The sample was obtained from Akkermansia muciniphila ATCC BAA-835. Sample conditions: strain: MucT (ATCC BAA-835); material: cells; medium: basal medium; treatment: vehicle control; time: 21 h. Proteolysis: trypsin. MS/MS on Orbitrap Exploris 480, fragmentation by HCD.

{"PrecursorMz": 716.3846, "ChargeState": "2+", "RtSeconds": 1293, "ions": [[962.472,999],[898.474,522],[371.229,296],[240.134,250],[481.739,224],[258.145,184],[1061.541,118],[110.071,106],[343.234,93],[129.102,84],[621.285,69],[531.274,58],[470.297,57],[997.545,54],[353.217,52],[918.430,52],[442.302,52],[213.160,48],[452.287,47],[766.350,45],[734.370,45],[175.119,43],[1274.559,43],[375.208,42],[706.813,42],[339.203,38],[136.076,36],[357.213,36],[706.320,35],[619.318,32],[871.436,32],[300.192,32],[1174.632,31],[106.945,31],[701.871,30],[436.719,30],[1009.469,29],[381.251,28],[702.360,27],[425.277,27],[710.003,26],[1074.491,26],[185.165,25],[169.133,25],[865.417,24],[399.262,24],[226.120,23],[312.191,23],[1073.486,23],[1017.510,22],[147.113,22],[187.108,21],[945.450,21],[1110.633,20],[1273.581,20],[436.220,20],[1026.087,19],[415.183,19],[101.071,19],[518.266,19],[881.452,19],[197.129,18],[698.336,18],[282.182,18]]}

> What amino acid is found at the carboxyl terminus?
Arginine, written R.

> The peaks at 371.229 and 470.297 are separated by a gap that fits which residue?
Peak-to-peak difference 99.068; matches valine (V), residue mass 99.068.

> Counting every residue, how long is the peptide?
Number of residues: 14.

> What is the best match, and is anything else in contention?
ASVLVPVM[Oxidation]TTGANR 0.99

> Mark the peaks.
175.119 → y1
518.266 → y5
619.318 → y6
766.350 → y7
865.417 → y8
962.472 → y9
481.739 → y9++
1061.541 → y10
531.274 → y10++
1174.632 → y11
258.145 → b3
371.229 → b4
470.297 → b5
898.474 → y9-CH4SO
945.450 → y9-NH3
1110.633 → y11-CH4SO
240.134 → b3-H2O
353.217 → b4-H2O
452.287 → b5-H2O
997.545 → b10-H2O
343.234 → a4
442.302 → a5
169.133 → VP-CO internal
185.165 → VL-CO internal
187.108 → SV internal
197.129 → VP internal
213.160 → VL internal
282.182 → SVL-H2O internal
300.192 → SVL internal
399.262 → SVLV internal

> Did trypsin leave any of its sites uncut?
No site was missed.

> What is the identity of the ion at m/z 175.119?
m/z 175.119 is identified as y1, representing the last residue (R), charge 1+.

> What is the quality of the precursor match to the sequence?
Calc. m/z 716.3849, error -0.4 ppm.

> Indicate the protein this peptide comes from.
Prepilin-type N-terminal cleavage/methylation domain-containing protein (Amuc_1525, B2ULF9), residues 260 to 273.